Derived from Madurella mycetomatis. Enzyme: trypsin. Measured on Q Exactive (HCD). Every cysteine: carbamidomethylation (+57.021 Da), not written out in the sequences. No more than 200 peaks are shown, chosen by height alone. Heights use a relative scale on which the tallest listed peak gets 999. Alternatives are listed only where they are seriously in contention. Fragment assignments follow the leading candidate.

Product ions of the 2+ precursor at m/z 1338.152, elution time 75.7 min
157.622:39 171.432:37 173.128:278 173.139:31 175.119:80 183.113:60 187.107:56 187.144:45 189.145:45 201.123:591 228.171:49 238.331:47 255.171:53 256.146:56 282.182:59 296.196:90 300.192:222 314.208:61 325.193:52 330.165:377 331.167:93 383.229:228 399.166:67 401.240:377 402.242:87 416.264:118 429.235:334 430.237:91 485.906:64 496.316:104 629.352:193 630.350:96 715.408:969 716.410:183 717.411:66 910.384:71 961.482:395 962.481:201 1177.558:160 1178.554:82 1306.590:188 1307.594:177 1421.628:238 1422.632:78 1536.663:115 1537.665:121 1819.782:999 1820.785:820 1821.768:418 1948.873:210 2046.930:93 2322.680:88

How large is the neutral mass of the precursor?
Result 2674.289 Da; calc: (m/z − 1.00728) × 2.

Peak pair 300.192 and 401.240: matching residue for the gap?
The observed gap, 101.048, agrees with the residue mass of threonine (T), 101.048.

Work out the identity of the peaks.
175.119 (y1 +R) | 416.264 (y4 +AAV) | 715.408 (y7 +GLE) | 961.482 (y9 +MD) | 1177.558 (y11 +TD) | 1306.590 (y12 +E) | 1421.628 (y13 +D) | 1536.663 (y14 +D) | 1819.782 (y16 +PW) | 910.384 (y16(2+)) | 2046.930 (y18 +VK) | 201.123 (b2 +SI) | 300.192 (b3 +V) | 401.240 (b4 +T) | 629.352 (b6 +LD) | 183.113 (b2-18) | 282.182 (b3-18) | 383.229 (b4-18) | 496.316 (b5-18) | 173.128 (a2) | 228.171 (internal VK) | 296.196 (internal IVT-18) | 314.208 (internal IVT) | 330.165 (internal TLD) | 399.166 (internal PWD) | 429.235 (internal VTLD) | 331.167 (internal TLD 13C) | 402.242 (b4 13C) | 430.237 (internal VTLD 13C) | 716.410 (y7 13C) | 717.411 (y7 13C2) | 962.481 (y9 13C) | 1178.554 (y11 13C) | 1307.594 (y12 13C) | 1422.632 (y13 13C) | 1537.665 (y14 13C) | 1820.785 (y16 13C)

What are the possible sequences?
SIVTLDVKPWDDETDMDGLEAAVR, probability 99%

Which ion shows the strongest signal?
The identity of the m/z 1819.782 peak is y16: the last 16 residues (PWDDETDMDGLEAAVR), charge 1+.

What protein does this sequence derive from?
Elongation factor 1-beta (MMYC01_202552, A0A175W804), residues 145 to 168.

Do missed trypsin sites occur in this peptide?
Missed cleavages: none.

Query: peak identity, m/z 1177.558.
m/z 1177.558 = y11; the last 11 residues (TDMDGLEAAVR), charge 1+.